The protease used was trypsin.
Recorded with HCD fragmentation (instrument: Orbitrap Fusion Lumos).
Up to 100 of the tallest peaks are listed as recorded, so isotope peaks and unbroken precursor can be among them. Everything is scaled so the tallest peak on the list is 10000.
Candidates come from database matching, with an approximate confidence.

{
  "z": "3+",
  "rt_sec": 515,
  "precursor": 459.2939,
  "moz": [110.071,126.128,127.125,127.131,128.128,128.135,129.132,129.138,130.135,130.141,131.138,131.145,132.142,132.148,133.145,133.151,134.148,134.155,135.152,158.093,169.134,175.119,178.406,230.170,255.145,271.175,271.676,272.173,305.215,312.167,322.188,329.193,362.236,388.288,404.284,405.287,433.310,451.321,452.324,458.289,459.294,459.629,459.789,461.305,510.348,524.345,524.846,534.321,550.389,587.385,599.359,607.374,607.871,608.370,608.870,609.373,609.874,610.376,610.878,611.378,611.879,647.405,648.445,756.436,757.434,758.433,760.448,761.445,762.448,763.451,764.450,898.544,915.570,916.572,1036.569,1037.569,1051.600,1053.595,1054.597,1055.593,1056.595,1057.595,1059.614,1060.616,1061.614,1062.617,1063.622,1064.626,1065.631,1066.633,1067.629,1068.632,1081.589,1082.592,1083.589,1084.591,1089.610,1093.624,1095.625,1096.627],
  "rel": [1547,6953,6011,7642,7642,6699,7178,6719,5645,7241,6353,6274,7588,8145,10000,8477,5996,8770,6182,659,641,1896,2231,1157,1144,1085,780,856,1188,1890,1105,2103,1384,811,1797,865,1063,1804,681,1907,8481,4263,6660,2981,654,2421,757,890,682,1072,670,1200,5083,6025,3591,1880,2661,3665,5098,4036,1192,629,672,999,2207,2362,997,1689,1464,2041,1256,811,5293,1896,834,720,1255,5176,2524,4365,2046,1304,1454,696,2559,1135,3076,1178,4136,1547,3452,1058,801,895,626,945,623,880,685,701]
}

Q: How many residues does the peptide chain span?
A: The peptide has 8 residues.

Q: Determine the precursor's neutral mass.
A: M = (m/z − 1.00728) × 3 = 1374.860 Da.

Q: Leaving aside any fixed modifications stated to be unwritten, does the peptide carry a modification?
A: Reportable modification: yes; a TMTpro tag on the N-terminus and a TMTpro tag on K5.

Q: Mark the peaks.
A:
ion	m/z
y(1)+	175.119
y(3)+	329.193
y(6)+	915.570
b(1)+	362.236
b(2)+	461.305
b(5)++	524.345
y(1)-NH3+	158.093
y(3)-NH3+	312.167
y(6)-NH3+	898.544
a(2)+	433.310
precursor+++	459.294
intact tag	305.215
reporter ion	126.128
reporter ion	127.125
reporter ion	127.131
reporter ion	128.128
reporter ion	128.135
reporter ion	129.132
reporter ion	129.138
reporter ion	130.135
reporter ion	130.141
reporter ion	131.138
reporter ion	131.145
reporter ion	132.142
reporter ion	132.148
reporter ion	133.145
reporter ion	133.151
reporter ion	134.148
reporter ion	134.155
reporter ion	135.152
precursor+++ isotope	459.629
b(5)++ isotope	524.846
y(6)+ isotope	916.572

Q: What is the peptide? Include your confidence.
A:
#1 [TMTpro]-GVPGK[TMTpro]PGR (firm)

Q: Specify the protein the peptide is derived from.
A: Collagen alpha-1(XXII) chain (COL22A1, Q8NFW1), residues 1135 to 1142 (other genes whose proteins hold it: 2).